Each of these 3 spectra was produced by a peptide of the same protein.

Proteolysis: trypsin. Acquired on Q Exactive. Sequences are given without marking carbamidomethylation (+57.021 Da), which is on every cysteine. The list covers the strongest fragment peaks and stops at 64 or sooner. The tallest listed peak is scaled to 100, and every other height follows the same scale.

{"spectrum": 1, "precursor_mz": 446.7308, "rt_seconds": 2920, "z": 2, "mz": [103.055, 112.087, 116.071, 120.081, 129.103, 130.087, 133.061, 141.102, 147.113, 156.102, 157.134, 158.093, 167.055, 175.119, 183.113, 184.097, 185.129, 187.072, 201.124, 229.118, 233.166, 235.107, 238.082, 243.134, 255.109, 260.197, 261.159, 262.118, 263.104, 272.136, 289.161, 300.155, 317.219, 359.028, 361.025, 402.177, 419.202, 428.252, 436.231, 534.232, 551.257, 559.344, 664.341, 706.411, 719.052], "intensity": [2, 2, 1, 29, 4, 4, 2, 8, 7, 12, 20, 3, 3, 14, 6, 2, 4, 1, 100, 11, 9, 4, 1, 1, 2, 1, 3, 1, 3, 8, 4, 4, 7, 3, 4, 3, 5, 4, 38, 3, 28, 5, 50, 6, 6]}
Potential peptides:
#1 DILDFNR: confident, 99%
Peak labels:
112.087,R-NH3 immonium
120.081,F immonium
158.093,y(1)-NH3
175.119,y(1)
201.124,a(2)
229.118,b(2)
235.107,internal DF-CO
262.118,internal FN
263.104,internal DF
272.136,y(2)-NH3
289.161,y(2)
419.202,y(3)-NH3
436.231,y(3)
534.232,y(4)-NH3
551.257,y(4)
664.341,y(5)

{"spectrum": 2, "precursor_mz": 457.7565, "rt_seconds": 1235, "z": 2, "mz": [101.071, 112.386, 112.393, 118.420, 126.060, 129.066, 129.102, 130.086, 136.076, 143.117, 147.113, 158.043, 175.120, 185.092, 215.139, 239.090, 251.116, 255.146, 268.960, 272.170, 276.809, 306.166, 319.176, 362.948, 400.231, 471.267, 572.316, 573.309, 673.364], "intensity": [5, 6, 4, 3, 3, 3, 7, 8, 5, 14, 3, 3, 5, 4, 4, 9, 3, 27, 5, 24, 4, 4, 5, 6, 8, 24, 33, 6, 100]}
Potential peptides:
#1 AGITTAQPR: confident, 99%
Peak labels:
101.071,a(2)
129.066,b(2)
175.120,y(1)
215.139,internal IT
255.146,y(2)-NH3
272.170,y(2)
400.231,y(3)
471.267,y(4)
572.316,y(5)
673.364,y(6)

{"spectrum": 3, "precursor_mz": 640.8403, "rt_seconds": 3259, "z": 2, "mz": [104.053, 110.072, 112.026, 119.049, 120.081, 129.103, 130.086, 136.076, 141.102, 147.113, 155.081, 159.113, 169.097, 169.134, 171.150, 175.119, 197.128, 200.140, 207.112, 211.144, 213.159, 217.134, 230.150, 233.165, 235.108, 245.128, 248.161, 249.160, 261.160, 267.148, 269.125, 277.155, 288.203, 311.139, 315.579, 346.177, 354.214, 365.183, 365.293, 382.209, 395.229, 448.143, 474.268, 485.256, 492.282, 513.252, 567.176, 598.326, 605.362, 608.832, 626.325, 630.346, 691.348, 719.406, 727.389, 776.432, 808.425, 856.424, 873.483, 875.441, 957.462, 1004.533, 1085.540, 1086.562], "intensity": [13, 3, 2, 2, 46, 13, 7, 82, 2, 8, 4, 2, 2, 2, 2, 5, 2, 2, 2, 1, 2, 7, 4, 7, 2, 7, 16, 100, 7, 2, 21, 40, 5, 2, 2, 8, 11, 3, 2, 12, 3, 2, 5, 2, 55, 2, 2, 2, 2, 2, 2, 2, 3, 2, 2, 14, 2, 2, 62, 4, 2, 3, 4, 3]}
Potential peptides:
#1 YLMPGNLPFTK: confident, 99%
Peak labels:
104.053,M immonium
120.081,F immonium
129.103,y(1)-H2O
130.086,y(1)-NH3
136.076,Y immonium
147.113,y(1)
155.081,internal PG
211.144,internal LP
217.134,internal PF-CO
230.150,y(2)-H2O
245.128,internal PF
248.161,y(2)
249.160,a(2)
269.125,internal PGN
277.155,b(2)
346.177,internal PFT
382.209,internal PGNL
395.229,y(3)
474.268,y(4)-H2O
492.282,y(4)
605.362,y(5)
719.406,y(6)
776.432,y(7)
873.483,y(8)
1004.533,y(9)

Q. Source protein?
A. Glutamate mutase epsilon subunit (glmE, S6A3L8, Treponema pedis).

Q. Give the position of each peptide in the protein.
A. AGITTAQPR (58-66), YLMPGNLPFTK (430-440), DILDFNR (441-447).

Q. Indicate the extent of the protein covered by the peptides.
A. 27 of 485 residues (6%).